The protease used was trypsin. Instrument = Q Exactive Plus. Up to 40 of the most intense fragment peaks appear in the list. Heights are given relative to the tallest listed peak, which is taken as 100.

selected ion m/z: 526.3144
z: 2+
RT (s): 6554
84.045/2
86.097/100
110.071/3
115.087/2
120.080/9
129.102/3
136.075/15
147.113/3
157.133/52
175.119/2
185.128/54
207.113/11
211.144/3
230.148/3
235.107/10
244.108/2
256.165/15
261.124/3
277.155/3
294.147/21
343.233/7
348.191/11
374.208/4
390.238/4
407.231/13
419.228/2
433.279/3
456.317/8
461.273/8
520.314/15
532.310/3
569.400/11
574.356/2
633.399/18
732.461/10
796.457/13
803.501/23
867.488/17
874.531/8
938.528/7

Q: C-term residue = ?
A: Lysine, symbol K.

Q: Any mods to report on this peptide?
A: Yes. What should be reported: oxidation on M8.

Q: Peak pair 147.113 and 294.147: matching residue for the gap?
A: The difference is 147.034, which corresponds to methionine (M) with oxidation, residue mass 147.035.

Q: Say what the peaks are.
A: [(147.113, "y1 +K"), (294.147, "y2 +M(ox)"), (407.231, "y3 +L"), (520.314, "y4 +L"), (633.399, "y5 +L"), (796.457, "y6 +Y"), (938.528, "y8 +AA"), (185.128, "b2 +LA"), (256.165, "b3 +A"), (419.228, "b4 +Y"), (532.310, "b5 +L"), (129.102, "y1-H2O"), (230.148, "y2-CH4SO"), (343.233, "y3-CH4SO"), (456.317, "y4-CH4SO"), (569.400, "y5-CH4SO"), (732.461, "y6-CH4SO"), (803.501, "y7-CH4SO"), (874.531, "y8-CH4SO"), (157.133, "a2"), (207.113, "int AY-CO"), (235.107, "int AY"), (261.124, "int LM(ox)"), (277.155, "int YL"), (348.191, "int AYL"), (374.208, "int LLM(ox)"), (390.238, "int YLL"), (461.273, "int AYLL"), (86.097, "L/I immonium"), (136.075, "Y immonium")]

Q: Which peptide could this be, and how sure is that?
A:
1. LAAYLLLM(ox)K - very high, 99%

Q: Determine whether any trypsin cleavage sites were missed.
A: None present.

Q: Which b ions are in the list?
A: b2, b3, b4 and b5.

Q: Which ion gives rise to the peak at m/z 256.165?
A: At m/z 256.165 the ion is b3, which denotes the first 3 residues (LAA), charge 1+.

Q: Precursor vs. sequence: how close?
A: Calculated m/z: 526.3146; error: -0.5 ppm.